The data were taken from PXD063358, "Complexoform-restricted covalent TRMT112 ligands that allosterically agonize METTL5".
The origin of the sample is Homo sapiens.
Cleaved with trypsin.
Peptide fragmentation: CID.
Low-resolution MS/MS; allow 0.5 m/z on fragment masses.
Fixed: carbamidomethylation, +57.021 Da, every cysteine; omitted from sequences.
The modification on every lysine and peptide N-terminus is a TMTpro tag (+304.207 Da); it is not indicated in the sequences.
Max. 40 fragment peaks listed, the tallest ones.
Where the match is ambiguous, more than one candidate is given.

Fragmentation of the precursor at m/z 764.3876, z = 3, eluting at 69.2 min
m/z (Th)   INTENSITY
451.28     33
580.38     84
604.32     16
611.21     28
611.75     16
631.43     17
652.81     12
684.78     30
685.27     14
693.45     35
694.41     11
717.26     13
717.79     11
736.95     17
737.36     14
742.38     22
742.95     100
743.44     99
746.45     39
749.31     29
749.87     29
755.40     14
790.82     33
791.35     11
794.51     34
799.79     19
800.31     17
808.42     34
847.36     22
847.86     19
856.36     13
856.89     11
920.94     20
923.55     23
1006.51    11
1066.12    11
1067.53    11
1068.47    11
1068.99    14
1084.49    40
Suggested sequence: TWTDFEHM(ox)ETIEK
Confidence: confident
Mods: oxidation on M8
Elemental formula: C90[13C]14H157N19[15N]4O32S
Calculated monoisotopic mass: 2290.1437 Da
Backbone bonds with an ion: 8 of 12
Protein match: Zinc finger CCCH-type antiviral protein 1 (ZC3HAV1, Q7Z2W4)
Protein's organism: Homo sapiens
Residues the ladder does not order: T1-D4, F5-E6
Annotation: y(1) at 451.28, y(2) at 580.38, y(7)++ at 604.32, b(7)++ at 611.21, b(8)++ at 684.78, y(3) at 693.45, y(3) isotope at 694.41, y(9)++ at 742.38, b(9)++ at 749.31, b(10)-H2O++ or y(10)-H2O++ at 790.82, y(4) at 794.51, b(10)++ or y(10)++ at 799.79, b(4) at 808.42, b(11)-H2O++ at 847.36, b(11)++ at 856.36, b(12)++ at 920.94, y(5) at 923.55, b(6) at 1084.49